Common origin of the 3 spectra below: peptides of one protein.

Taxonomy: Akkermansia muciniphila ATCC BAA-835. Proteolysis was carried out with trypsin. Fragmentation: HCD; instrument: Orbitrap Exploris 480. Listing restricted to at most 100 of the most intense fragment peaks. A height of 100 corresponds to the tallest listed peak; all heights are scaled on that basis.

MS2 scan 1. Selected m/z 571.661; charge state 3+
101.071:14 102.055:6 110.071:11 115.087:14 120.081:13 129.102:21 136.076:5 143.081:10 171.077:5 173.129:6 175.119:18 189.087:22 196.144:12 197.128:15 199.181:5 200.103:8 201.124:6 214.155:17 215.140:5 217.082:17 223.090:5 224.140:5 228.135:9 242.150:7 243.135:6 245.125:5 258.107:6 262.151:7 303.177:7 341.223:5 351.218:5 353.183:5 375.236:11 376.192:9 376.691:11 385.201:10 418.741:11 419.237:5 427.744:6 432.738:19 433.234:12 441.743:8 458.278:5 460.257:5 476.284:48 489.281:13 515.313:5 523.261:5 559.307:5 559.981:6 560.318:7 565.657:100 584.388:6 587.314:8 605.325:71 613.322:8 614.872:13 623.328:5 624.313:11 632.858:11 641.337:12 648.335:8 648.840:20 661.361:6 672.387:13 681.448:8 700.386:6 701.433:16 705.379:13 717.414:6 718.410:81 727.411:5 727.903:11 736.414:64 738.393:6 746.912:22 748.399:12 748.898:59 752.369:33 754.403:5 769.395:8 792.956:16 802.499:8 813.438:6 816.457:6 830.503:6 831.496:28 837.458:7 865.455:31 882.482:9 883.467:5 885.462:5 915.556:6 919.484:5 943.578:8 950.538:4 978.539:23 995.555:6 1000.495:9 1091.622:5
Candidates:
* QLQDRQLLLETLSR	99%
Peak assignments: 175.12 -> y1 | 262.15 -> y2 | 375.24 -> y3 | 476.28 -> y4 | 605.33 -> y5 | 718.41 -> y6 | 831.50 -> y7 | 614.87 -> y10++ | 672.39 -> y11++ | 736.41 -> y12++ | 792.96 -> y13++ | 242.15 -> b2 | 641.34 -> b5 | 769.40 -> b6 | 385.20 -> b6++ | 882.48 -> b7 | 441.74 -> b7++ | 995.56 -> b8 | 245.13 -> y2-NH3 | 587.31 -> y5-H2O | 727.41 -> y12-H2O++ | 727.90 -> y12-NH3++ | 224.14 -> b2-H2O | 353.18 -> b3-NH3 | 623.33 -> b5-H2O | 624.31 -> b5-NH3 | 752.37 -> b6-NH3 | 376.19 -> b6-H2O++ | 376.69 -> b6-NH3++ | 865.46 -> b7-NH3 | 432.74 -> b7-H2O++ | 433.23 -> b7-NH3++ | 978.54 -> b8-NH3 | 489.28 -> b8-H2O++ | 1091.62 -> b9-NH3 | 661.36 -> b11-NH3++ | 717.41 -> b12-H2O++ | 101.07 -> a1 | 214.16 -> a2 | 565.66 -> precursor-H2O+++ | 173.13 -> internal-LS-CO | 197.13 -> internal-TL-H2O | 201.12 -> internal-LS | 215.14 -> internal-TL | 243.14 -> internal-LE | 102.06 -> E immonium

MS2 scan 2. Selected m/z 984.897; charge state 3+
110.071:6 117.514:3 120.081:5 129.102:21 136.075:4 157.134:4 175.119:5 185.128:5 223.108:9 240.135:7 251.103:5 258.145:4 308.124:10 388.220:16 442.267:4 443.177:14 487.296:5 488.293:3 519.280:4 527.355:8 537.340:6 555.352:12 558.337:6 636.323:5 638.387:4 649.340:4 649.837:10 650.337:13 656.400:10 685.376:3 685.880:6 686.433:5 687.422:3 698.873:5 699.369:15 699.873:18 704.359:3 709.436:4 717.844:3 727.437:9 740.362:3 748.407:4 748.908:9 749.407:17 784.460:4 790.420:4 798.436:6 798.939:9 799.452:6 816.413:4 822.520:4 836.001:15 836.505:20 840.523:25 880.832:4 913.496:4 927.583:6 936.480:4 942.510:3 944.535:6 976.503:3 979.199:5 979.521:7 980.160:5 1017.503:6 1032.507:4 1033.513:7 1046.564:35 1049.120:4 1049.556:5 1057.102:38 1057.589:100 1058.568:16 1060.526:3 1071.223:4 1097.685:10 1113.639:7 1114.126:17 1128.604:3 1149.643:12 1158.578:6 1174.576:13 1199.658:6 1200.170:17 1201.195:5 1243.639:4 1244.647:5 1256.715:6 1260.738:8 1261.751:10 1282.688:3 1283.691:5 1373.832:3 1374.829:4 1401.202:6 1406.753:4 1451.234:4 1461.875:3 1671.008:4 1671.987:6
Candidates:
* ALEKLTAIPETDPLSLYGLQLKAQLAR	99%
Peak assignments: 175.12 -> y1 | 487.30 -> y4 | 558.34 -> y5 | 686.43 -> y6 | 927.58 -> y8 | 1097.69 -> y10 | 1260.74 -> y11 | 1373.83 -> y12 | 687.42 -> y12++ | 1671.01 -> y15 | 836.00 -> y15++ | 1057.10 -> y19++ | 1113.64 -> y20++ | 1199.66 -> y22++ | 185.13 -> b2 | 442.27 -> b4 | 555.35 -> b5 | 656.40 -> b6 | 727.44 -> b7 | 840.52 -> b8 | 1282.69 -> b12 | 790.42 -> b15++ | 537.34 -> b5-H2O | 638.39 -> b6-H2O | 709.44 -> b7-H2O | 822.52 -> b8-H2O | 1149.64 -> b11-H2O | 157.13 -> a2 | 527.36 -> a5 | 443.18 -> internal-PETD | 136.08 -> Y immonium | 836.51 -> y15++ iso1 | 1261.75 -> y11 iso1 | 1283.69 -> b12 iso1 | 1374.83 -> y12 iso1

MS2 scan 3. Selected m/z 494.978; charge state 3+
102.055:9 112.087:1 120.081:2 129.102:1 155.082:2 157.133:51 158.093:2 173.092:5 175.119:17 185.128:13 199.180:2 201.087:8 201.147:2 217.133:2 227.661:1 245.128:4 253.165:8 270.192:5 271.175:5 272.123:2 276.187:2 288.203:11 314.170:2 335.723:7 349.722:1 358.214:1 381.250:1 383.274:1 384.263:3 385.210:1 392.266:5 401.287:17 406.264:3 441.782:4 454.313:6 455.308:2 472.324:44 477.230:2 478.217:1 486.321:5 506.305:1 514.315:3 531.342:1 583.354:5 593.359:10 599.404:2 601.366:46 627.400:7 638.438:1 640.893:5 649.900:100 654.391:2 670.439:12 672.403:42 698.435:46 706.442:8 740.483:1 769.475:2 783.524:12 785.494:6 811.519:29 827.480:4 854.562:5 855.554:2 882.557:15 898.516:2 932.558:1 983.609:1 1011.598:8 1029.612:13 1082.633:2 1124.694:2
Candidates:
* AIIRPFLAEALIR	99%
Peak assignments: 175.12 -> y1 | 288.20 -> y2 | 401.29 -> y3 | 201.15 -> y3++ | 472.32 -> y4 | 601.37 -> y5 | 672.40 -> y6 | 785.49 -> y7 | 932.56 -> y8 | 1029.61 -> y9 | 593.36 -> y10++ | 649.90 -> y11++ | 706.44 -> y12++ | 185.13 -> b2 | 454.31 -> b4 | 227.66 -> b4++ | 276.19 -> b5++ | 698.44 -> b6 | 349.72 -> b6++ | 811.52 -> b7 | 406.26 -> b7++ | 882.56 -> b8 | 441.78 -> b8++ | 1011.60 -> b9 | 506.31 -> b9++ | 1082.63 -> b10 | 158.09 -> y1-NH3 | 270.19 -> y2-H2O | 271.18 -> y2-NH3 | 383.27 -> y3-H2O | 384.26 -> y3-NH3 | 583.35 -> y5-H2O | 654.39 -> y6-H2O | 640.89 -> y11-H2O++ | 157.13 -> a2 | 670.44 -> a6 | 783.52 -> a7 | 854.56 -> a8 | 983.61 -> a9 | 173.09 -> internal-AE-CO | 201.09 -> internal-AE | 217.13 -> internal-PF-CO | 245.13 -> internal-PF | 272.12 -> internal-AEA | 314.17 -> internal-LAE | 358.21 -> internal-PFL | 385.21 -> internal-LAEA | 514.32 -> internal-IRPF | 102.06 -> E immonium | 112.09 -> R-NH3 immonium | 120.08 -> F immonium

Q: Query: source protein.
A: TPR repeat-containing protein (Amuc_0466, B2UNJ2).

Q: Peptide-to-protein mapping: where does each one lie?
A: AIIRPFLAEALIR (88-100), ALEKLTAIPETDPLSLYGLQLKAQLAR (137-163), QLQDRQLLLETLSR (164-177).

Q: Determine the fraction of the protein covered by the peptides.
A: Covered: 54 of 884 residues = 6%.